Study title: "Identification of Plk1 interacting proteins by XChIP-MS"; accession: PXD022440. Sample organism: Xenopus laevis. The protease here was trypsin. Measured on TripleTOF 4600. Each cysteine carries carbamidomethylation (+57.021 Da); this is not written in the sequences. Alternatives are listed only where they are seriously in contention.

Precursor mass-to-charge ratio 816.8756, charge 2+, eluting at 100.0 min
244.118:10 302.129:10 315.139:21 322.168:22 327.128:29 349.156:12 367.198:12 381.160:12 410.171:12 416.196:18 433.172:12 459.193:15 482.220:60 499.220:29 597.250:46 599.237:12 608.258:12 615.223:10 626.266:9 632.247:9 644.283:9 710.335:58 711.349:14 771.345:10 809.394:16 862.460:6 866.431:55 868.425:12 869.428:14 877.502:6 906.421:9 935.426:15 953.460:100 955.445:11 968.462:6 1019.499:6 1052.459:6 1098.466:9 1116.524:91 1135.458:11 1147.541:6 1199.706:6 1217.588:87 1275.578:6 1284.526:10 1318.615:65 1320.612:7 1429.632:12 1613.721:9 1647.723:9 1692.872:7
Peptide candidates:
  ADQTTYSGVIDCFR, 0.99
Modified residues: only the fixed ones
Formula: C69H105N19O25S
Calculated mass: 1631.7250 Da
Precursor mass error: +7.1 ppm
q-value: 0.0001
Protein: MGC69168 protein (slc25a13.L, Q6PCF1)
Position in protein: 554-567
Protein's organism: Xenopus laevis
Measured neutral mass: 1631.737 Da
Residues whose order the peaks leave open: A1-Q3, C12-R14
Annotated peaks: y3 at 482.22, b5-H2O at 499.22, y4 at 597.25, y5 at 710.34, y6 at 809.39, y7 at 866.43, y8 at 953.46, y9 at 1116.52, y10 at 1217.59, y11 at 1318.62, y12-NH3 at 1429.63